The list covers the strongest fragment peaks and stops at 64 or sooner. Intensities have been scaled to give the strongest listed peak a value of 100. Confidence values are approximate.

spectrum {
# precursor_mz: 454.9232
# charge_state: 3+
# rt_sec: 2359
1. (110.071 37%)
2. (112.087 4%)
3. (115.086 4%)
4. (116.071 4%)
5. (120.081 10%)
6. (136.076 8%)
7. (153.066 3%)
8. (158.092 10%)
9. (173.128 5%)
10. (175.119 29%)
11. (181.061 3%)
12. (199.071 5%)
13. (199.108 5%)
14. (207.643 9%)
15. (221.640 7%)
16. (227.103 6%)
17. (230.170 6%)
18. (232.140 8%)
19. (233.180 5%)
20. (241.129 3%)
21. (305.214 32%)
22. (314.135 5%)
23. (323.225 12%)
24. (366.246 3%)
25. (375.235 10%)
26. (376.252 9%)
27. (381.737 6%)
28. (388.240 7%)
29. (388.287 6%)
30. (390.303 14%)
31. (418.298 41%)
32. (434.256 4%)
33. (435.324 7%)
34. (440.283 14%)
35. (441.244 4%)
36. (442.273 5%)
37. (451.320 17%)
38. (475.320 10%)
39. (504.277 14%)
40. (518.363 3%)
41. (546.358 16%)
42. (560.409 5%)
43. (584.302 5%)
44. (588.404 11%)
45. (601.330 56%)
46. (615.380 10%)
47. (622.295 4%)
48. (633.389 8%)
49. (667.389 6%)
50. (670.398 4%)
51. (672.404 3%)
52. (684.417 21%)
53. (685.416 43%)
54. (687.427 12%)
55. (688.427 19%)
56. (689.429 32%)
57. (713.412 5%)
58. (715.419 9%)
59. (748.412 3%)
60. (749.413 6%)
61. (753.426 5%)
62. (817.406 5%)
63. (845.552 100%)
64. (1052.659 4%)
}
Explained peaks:
ion	m/z
imm R-NH3	112.087
y1-NH3	158.092
y1	175.119
cleaved tag	305.214
int SEP	314.135
y3	375.235
a1	390.303
b1	418.298
y4	504.277
a2	518.363
b2	546.358
y5-NH3	584.302
y5	601.330
b3-H2O	615.380
b3	633.389
y7	817.406
Interpretation: [TMTpro]-LQSEPESIR
How sure: 99%
Modifications: a TMTpro tag on the N-terminus
Chemical formula: C52[13C]7H100N14[15N]2O20
Calculated mass: 1361.7475 Da
Precursor error: +0.2 ppm
Explained intensity: 33%
Cleavages seen: 7 of 8
Neutral mass: 1361.748 Da
Residues the ladder does not order: S7-I8

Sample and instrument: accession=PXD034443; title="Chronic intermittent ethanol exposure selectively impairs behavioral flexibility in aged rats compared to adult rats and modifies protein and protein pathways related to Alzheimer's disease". Organism(s): Rattus norvegicus. Proteins were subjected to digestion with trypsin. The data come from Q Exactive HF.